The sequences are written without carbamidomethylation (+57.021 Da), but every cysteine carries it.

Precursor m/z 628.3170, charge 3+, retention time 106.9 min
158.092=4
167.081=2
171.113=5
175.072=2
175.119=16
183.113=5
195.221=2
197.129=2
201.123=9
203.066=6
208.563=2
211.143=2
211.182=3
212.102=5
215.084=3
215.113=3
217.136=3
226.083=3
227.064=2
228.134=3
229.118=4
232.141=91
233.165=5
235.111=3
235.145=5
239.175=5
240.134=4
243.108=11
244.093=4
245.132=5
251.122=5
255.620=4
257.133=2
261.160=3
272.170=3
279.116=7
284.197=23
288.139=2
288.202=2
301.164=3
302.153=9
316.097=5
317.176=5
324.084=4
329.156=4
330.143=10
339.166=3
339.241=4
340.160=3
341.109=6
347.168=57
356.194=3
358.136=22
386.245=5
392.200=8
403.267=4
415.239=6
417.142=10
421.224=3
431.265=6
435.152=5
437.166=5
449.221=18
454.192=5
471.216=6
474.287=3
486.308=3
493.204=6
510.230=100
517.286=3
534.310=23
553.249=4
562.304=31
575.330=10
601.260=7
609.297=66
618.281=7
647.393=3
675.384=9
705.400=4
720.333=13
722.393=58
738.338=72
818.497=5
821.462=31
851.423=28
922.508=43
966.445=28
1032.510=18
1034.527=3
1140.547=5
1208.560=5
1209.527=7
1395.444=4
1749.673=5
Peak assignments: 175.119 y1 +R, 232.141 y2 +G, 347.168 y3 +N(+0.98), 510.230 y4 +Y, 255.620 y4²⁺, 609.297 y5 +V, 738.338 y6 +E, 851.423 y7 +L, 966.445 y8 +D, 1208.560 y10 +NQ, 171.113 b2 +LG, 284.197 b3 +I, 415.239 b4 +M, 562.304 b5 +F, 675.384 b6 +I, 1032.510 b9 +NQD, 158.092 y1-NH3, 215.113 y2-NH3, 329.156 y3-H2O, 330.143 y3-NH3, 493.204 y4-NH3, 720.333 y6-H2O, 534.310 a5, 647.393 a6, 201.123 int(DL-CO), 217.136 int(IM-CO), 228.134 int(IN), 229.118 int(DL), 233.165 int(FI-CO), 243.108 int(NQ), 244.093 int(QD), 245.132 int(IM), 251.122 int(MF-CO), 261.160 int(FI), 279.116 int(MF), 302.153 int(GIM), 356.194 int(INQ), 358.136 int(NQD), 392.200 int(IMF), 449.221 int(GIMF), 471.216 int(INQD)
Call: LGIMFINQDLEVYN(+0.98)GR
Estimated confidence: 0.99
Alternatives: none found
Mods: deamidation on N14
Elemental formula: C84H131N21O26S
Monoisotopic mass: 1881.9295 Da
Precursor error: -0.2 ppm
Intensity explained: 69%
Cleavages seen: 13 of 15
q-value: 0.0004
Precursor neutral mass: 1881.929 Da
Residues the ladder does not order: L1-G2, N7-Q8

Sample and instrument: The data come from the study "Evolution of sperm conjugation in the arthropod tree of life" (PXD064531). Conditions of this sample: organism: Cuerna striata; material: spermatostyles (pooled from several males); extract: SDS-PAGE gel slice, in-gel tryptic digest; fraction: gel slice 3. The digest was prepared with trypsin. Instrument = Orbitrap Fusion Lumos.